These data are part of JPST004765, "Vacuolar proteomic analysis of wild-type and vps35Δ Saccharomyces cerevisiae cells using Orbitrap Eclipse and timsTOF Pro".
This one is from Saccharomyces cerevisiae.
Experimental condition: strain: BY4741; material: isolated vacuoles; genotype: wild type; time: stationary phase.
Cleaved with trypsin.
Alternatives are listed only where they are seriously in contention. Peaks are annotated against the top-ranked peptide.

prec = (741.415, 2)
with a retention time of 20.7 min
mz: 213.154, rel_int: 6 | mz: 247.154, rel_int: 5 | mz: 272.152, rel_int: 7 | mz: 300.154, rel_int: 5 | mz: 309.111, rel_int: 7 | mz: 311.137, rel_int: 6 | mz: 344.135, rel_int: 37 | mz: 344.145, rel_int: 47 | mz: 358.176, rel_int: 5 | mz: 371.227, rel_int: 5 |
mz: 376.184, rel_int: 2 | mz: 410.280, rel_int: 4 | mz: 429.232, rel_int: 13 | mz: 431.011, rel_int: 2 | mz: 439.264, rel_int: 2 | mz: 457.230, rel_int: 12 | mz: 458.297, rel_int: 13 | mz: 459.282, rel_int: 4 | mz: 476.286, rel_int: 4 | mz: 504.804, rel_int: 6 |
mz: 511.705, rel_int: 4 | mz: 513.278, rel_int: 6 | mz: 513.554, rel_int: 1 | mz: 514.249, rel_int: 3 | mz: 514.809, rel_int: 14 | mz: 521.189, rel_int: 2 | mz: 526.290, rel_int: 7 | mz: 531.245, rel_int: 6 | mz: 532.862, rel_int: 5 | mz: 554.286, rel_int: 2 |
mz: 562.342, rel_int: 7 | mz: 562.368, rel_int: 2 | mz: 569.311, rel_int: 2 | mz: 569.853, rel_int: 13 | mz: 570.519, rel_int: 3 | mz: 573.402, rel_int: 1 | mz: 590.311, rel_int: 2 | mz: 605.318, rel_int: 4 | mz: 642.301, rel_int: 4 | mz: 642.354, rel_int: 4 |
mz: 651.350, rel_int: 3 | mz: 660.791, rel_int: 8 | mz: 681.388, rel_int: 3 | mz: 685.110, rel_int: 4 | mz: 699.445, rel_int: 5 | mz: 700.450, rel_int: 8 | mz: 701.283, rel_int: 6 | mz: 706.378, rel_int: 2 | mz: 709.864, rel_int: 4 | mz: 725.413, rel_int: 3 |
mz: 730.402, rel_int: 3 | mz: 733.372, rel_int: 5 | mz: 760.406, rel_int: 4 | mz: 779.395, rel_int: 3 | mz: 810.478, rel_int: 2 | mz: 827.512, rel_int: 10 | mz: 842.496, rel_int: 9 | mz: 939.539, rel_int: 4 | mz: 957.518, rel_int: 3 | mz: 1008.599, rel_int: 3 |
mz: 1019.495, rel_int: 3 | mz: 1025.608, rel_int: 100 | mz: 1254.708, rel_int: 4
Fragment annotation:
ion	m/z
b3	344.145
a4	429.232
b4	457.230
y9-NH3^2	504.804
a5	526.290
b5	554.286
y10^2	569.853
y6	699.445
y7-NH3	810.478
y7	827.512
y9-NH3	1008.599
y9	1025.608
Potential peptides: {"DLDLPTQQILVAR": "90%"}
Elemental formula: C65H112N18O21 | Monoisotopic mass: 1480.8249 Da | Protein: Protein SEY1 (SEY1, Q99287) | Species: Saccharomyces cerevisiae | Observed mass: 1480.815 Da | Stretches of unproven order: D1-D3, Q8-R13